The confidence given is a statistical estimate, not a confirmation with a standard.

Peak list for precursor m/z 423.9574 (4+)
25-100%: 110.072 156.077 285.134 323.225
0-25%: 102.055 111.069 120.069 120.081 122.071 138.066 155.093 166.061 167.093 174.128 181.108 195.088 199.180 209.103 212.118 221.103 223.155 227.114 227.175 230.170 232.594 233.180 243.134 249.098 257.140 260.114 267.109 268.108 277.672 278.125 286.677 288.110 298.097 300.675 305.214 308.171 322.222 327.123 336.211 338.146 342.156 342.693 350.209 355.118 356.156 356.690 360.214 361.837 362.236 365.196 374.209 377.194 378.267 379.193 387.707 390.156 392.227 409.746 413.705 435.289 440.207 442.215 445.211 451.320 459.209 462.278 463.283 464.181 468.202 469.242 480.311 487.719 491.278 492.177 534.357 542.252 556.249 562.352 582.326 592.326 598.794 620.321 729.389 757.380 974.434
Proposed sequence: [TMTpro]-GEEHC[Carbamidomethyl]GHLIEAH
Probability: 0.99
Calculated monoisotopic mass: 1691.8010 Da | Matched intensity: 52% | Protein: Cytochrome c oxidase copper chaperone (COX17, Q14061) | Protein's organism: Homo sapiens | Order not fixed by the main ion series: none
Assigned peaks:
102.055	Imm-E
110.072	Imm-H
138.066	y1-H2O
156.077	y1
167.093	internal GH-CO
195.088	internal GH
199.180	internal LI-CO
209.103	y2-H2O
227.114	y2
227.175	internal LI
243.134	internal IE
249.098	internal EH-H2O
267.109	internal EH
298.097	internal HC[Carbamidomethyl]
305.214	intact tag
308.171	internal GHL
338.146	y3-H2O
355.118	internal HC[Carbamidomethyl]G
356.156	y3
362.236	b1
379.193	b4^2
459.209	b5^2
463.283	a2
468.202	internal C[Carbamidomethyl]GHL
469.242	y4
487.719	b6^2
491.278	b2
492.177	internal HC[Carbamidomethyl]GH
556.249	b7^2
582.326	y5
592.326	a3
620.321	b3
729.389	a4
757.380	b4
974.434	b6

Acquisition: Derived from Homo sapiens. Sample details: strain: PC3; fraction: 17. Protease for the digest: trypsin. Data were collected with HCD fragmentation on Q Exactive.